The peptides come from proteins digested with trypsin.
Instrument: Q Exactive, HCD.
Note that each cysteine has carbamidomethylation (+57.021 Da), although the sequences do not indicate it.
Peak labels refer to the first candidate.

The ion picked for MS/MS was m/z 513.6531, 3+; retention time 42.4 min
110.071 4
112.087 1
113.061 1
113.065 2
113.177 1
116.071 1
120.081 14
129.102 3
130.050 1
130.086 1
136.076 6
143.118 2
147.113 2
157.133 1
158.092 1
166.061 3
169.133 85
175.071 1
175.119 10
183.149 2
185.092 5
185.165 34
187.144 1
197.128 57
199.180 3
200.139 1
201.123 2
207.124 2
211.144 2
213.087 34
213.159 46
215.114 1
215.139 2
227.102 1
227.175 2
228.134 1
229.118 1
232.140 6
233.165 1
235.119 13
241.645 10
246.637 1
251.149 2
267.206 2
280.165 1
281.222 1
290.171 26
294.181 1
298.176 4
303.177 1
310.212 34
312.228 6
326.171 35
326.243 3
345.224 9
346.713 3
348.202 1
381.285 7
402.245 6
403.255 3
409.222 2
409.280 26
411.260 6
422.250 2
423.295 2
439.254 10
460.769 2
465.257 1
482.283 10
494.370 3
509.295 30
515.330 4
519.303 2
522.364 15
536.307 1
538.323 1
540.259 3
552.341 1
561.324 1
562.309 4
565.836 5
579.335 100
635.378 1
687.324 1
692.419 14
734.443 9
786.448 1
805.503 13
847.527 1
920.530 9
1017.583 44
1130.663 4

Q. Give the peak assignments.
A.
| m/z | ion |
|---|---|
| 175.119 | y1 |
| 232.140 | y2 |
| 345.224 | y3 |
| 482.283 | y4 |
| 241.645 | y4^2 |
| 579.335 | y5 |
| 290.171 | y5^2 |
| 692.419 | y6 |
| 346.713 | y6^2 |
| 805.503 | y7 |
| 403.255 | y7^2 |
| 920.530 | y8 |
| 460.769 | y8^2 |
| 1017.583 | y9 |
| 509.295 | y9^2 |
| 1130.663 | y10 |
| 565.836 | y10^2 |
| 197.128 | b2 |
| 310.212 | b3 |
| 409.280 | b4 |
| 522.364 | b5 |
| 734.443 | b7 |
| 847.527 | b8 |
| 158.092 | y1-17 |
| 215.114 | y2-17 |
| 465.257 | y4-17 |
| 562.309 | y5-17 |
| 169.133 | a2 |
| 381.285 | a4 |
| 494.370 | a5 |
| 183.149 | int(IP-28) |
| 185.092 | int(PD-28) |
| 185.165 | int(VL-28) |
| 199.180 | int(IL-28) |
| 201.123 | int(DI-28) |
| 207.124 | int(PH-28) |
| 211.144 | int(IP) |
| 213.087 | int(PD) |
| 213.159 | int(VL) |
| 227.175 | int(IL) |
| 229.118 | int(DI) |
| 235.119 | int(PH) |
| 251.149 | int(HL) |
| 312.228 | int(VLV) |
| 326.171 | int(IPD) |
| 326.243 | int(LVI) |
| 348.202 | int(LPH) |
| 423.295 | int(LVIP) |
| 439.254 | int(IPDI) |
| 536.307 | int(PDILP) |
| 110.071 | H immonium |
| 112.087 | R-17 immonium |

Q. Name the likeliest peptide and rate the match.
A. PVLVIPDILPHLGR
Match probability: 99%
Alternative assignments: -

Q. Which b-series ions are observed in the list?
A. b2, b3, b4, b5, b7 and b8.

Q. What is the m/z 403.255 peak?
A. Identity of m/z 403.255: y7^2 - the last 7 residues (ILPHLGR), charge 2+.